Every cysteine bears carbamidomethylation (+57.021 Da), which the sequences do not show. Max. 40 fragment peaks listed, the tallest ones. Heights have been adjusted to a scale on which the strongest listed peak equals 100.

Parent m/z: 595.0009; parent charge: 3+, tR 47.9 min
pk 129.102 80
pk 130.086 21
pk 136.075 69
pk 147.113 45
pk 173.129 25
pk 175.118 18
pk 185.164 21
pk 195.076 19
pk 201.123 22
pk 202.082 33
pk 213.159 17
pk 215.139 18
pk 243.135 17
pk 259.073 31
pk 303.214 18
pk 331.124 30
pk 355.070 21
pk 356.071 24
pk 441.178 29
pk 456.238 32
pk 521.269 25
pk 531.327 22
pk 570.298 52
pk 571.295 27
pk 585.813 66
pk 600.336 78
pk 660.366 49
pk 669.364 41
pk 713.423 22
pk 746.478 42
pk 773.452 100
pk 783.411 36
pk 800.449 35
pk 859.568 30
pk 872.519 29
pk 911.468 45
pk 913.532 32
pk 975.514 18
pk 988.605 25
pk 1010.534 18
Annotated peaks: 147.113 is y1, 303.214 is y2, 531.327 is y4, 660.366 is y5, 773.452 is y6, 872.519 is y7, 570.298 is b5, 669.364 is b6, 783.411 is b7, 911.468 is b8, 456.238 is b8++, 1010.534 is b9, 129.102 is y1-H2O, 130.086 is y1-NH3
Potential peptides:
1) GRIDQVNQVLELDRK [0.99]
Formula: C75H131N25O25; Mass error: +3.4 ppm; Protein: COP9 signalosome complex subunit 2 (100120074, A0A7M7GLA0); Residues: 401-415; Organism: Nasonia vitripennis; Neutral mass: 1781.981 Da; Order not fixed by the main ion series: G1-Q5, L12-D13

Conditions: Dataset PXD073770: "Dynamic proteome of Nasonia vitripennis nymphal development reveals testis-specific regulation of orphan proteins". The biological source of the sample is Nasonia vitripennis. The protease here was trypsin. Acquisition instrument: Q Exactive HF.